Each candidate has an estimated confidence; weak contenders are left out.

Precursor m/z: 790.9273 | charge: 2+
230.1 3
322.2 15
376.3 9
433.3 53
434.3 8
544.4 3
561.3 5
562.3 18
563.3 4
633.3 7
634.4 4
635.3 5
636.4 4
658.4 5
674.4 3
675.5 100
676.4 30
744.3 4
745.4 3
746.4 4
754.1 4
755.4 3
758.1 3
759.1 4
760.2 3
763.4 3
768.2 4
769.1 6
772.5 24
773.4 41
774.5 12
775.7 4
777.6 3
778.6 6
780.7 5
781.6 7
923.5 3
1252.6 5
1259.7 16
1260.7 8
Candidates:
#1 [TMT6plex]-VSIESATVAGDFR (prob. 90%)
Theoretical neutral mass: 1579.8409 Da | Matched intensity: 11% | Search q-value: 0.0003 | Protein: Modulator of DNA gyrase (Synpcc7942_1289, Q31NQ0) | Position in protein: 400-412 | Organism: Synechococcus elongatus
Annotation:
- y2, 322.2
- b4, 658.4
- y9, 923.5
- y12, 1252.6
- b11, 1259.7
- b11 iso1, 1260.7

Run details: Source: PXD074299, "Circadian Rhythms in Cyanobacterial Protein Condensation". The origin of the sample is Synechococcus elongatus PCC 7942 = FACHB-805. Recorded for this sample: strain: PCC 7942; time: dawn; extract: insoluble pellet fraction. Proteolytic enzyme: trypsin. Instrument: Orbitrap Fusion Lumos; fragmentation: CID. The fragment scans are low resolution (about ±0.5 m/z).